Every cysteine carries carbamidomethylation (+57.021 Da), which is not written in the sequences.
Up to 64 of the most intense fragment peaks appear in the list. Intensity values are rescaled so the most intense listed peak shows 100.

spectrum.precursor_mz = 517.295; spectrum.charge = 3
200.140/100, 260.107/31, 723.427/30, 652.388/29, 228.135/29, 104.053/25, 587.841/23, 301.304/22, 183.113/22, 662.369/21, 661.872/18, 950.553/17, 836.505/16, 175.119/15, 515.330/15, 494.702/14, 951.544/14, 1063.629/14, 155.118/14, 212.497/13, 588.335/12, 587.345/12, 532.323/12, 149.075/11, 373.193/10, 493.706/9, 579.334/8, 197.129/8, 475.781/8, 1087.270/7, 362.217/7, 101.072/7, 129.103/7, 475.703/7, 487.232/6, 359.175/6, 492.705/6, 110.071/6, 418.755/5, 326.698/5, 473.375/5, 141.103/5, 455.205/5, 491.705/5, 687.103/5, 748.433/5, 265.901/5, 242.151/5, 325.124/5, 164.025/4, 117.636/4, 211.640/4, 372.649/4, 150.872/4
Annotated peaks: {"y(1)": 175.12, "y(4)": 515.33, "y(5)": 652.39, "y(5)^2": 326.70, "y(6)": 723.43, "y(6)^2": 362.22, "y(7)": 836.51, "y(7)^2": 418.76, "y(8)": 950.55, "y(8)^2": 475.78, "y(9)": 1063.63, "y(9)^2": 532.32, "y(11)^2": 661.87, "b(2)": 228.14, "b(3)": 359.18, "b(4)": 487.23, "y(10)-NH3^2": 587.84, "a(2)": 200.14, "int(QL)": 242.15, "int(MQ)": 260.11, "int(LMQ)": 373.19, "imm(Q)": 101.07, "imm(M)": 104.05, "imm(H)": 110.07, "y(11)^2 13C": 662.37}
First choice: NLMQLNLAHNILR
Estimated probability: 99%
Not ruled out: none found
PTMs: none
Calculated monoisotopic mass: 1548.8559 Da
Matched intensity: 65%
Protein's organism: Homo sapiens
Measured neutral mass: 1548.863 Da
Order taken from the database: N1-L2, N10-L12

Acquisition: Sample organism: Homo sapiens. Protease: trypsin. Fragmentation: HCD; instrument: Q Exactive HF-X.